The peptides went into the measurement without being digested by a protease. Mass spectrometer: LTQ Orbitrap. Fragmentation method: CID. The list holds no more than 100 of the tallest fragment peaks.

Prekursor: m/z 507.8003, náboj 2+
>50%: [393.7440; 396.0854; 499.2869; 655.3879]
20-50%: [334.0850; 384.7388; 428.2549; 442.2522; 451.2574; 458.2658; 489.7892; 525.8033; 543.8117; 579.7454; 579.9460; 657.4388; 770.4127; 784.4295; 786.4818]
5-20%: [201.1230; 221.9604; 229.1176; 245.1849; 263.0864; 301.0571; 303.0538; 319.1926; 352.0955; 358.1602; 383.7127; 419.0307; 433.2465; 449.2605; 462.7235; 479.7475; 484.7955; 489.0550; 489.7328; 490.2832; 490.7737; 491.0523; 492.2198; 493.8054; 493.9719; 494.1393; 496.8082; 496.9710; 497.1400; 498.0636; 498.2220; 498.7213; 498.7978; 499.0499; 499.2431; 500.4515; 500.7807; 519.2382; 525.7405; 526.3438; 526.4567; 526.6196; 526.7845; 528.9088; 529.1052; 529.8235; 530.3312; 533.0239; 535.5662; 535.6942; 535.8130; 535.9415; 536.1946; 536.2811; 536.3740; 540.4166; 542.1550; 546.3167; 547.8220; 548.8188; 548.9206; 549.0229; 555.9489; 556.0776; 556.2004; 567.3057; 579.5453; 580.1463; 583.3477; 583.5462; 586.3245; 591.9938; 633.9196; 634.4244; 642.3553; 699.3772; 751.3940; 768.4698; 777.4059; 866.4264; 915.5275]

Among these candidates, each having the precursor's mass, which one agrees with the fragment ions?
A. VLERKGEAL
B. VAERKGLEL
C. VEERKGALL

C - VEERKGALL.

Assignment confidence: 95%
Annotation: 201.1230 a2, 229.1176 b2, 245.1849 y2, 358.1602 b3, 384.7388 y7-H2O 2+, 393.7440 y7 2+, 433.2465 b8-H2O 2+, 442.2522 b8 2+, 449.2605 y8-H2O 2+, 458.2658 y8 2+, 498.7978 p-H2O 2+, 499.2869 p-NH3 2+, 642.3553 b5, 657.4388 y6, 699.3772 b6, 768.4698 y7-H2O, 770.4127 b7, 786.4818 y7, 915.5275 y8